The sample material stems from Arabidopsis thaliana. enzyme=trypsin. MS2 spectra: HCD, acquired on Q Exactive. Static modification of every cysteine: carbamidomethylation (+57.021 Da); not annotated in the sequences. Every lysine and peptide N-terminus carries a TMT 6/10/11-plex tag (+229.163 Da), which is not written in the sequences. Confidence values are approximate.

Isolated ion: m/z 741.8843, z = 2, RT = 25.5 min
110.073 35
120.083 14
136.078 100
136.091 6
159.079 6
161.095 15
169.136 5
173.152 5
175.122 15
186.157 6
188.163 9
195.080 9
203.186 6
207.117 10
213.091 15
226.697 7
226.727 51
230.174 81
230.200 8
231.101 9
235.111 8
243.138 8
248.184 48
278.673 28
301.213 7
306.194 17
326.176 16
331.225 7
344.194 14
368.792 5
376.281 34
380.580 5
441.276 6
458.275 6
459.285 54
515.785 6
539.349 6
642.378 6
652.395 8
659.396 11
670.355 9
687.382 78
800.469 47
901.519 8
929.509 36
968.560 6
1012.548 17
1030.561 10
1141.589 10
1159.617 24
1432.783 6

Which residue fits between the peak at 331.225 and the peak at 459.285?
The residue matching the gap of 128.060 is glutamine (Q), residue mass 128.059.

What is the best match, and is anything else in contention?
TQPMLETEYAA - 0.99

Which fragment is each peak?
136.078: Y immonium
161.095: y2
207.117: int YA-CO
213.091: int ET-H2O
230.174: intact tag
231.101: int ET
235.111: int YA
243.138: int LE
331.225: b1
441.276: b2-H2O
459.285: b2
659.396: a4
670.355: b4-NH3
687.382: b4
800.469: b5
901.519: a6
929.509: b6
1012.548: b7-H2O
1030.561: b7
1141.589: b8-H2O
1159.617: b8

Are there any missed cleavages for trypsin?
None present.

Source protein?
Transmembrane protein, (DUF1191) (Q8L9G2), residues 306 to 316 (not unique: other genes encoding it, 1).

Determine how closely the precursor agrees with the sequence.
Computed m/z 741.8710, giving +17.9 ppm error.

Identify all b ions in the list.
b1, b2, b4, b5, b6, b7 and b8.